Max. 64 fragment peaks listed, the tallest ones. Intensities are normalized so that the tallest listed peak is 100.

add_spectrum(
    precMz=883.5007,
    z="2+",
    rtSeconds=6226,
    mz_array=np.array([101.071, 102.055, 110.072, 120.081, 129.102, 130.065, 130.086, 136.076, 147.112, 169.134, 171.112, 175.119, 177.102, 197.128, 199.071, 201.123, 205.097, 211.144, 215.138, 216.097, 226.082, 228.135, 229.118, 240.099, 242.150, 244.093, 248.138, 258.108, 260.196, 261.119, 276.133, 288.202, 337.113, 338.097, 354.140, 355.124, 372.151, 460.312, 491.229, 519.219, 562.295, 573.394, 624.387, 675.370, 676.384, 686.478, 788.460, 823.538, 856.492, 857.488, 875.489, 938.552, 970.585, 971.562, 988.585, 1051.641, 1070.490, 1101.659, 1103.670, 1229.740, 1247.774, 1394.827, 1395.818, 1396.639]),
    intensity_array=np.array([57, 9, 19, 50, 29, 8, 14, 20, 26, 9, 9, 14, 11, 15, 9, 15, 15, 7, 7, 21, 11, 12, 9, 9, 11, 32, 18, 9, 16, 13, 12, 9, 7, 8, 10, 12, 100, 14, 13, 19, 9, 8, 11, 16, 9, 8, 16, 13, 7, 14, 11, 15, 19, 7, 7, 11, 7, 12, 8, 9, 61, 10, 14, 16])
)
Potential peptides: {"NEQFPVLDHLLSIIK": 0.99}
Modified residues: none
Monoisotopic mass: 1764.9774 Da
Mass error: +5.3 ppm
Explained intensity: 65%
Bond coverage: 10 of 14
Taxon: Homo sapiens
Precursor neutral mass: 1764.987 Da
Stretches of unproven order: N1-E2, P5-V6, L7-D8, S12-I13
Identified fragments: b3 = 372.151; y11 = 1247.774; immonium Q = 101.071; immonium F = 120.081; b2 = 244.093; y1-18 = 129.102; y1 = 147.112; a2 = 216.097; immonium H = 110.072; b4 = 519.219; QF-28 internal = 248.138; y2 = 260.196; LS internal = 201.123; PV internal = 197.128; y4 = 460.312; y1-17 = 130.086; y7 = 823.538; QF internal = 276.133; b3-17 = 355.124; b2-18 = 226.082; y9 = 1051.641; y11^2+ = 624.387; b3-18 = 354.140; y12 = 1394.827; LD internal = 229.118; PV-28 internal = 169.134; EQ internal = 258.108; EQ-18 internal = 240.099; PVLDH internal = 562.295; immonium E = 102.055; y5 = 573.394; y6 = 686.478

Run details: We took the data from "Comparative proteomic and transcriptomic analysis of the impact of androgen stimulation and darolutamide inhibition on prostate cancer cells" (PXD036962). The sample derives from Homo sapiens. Sample details: strain: VCaP; material: prostate cancer cell line. Proteins were proteolysed with trypsin. Acquired on Q Exactive Plus with HCD.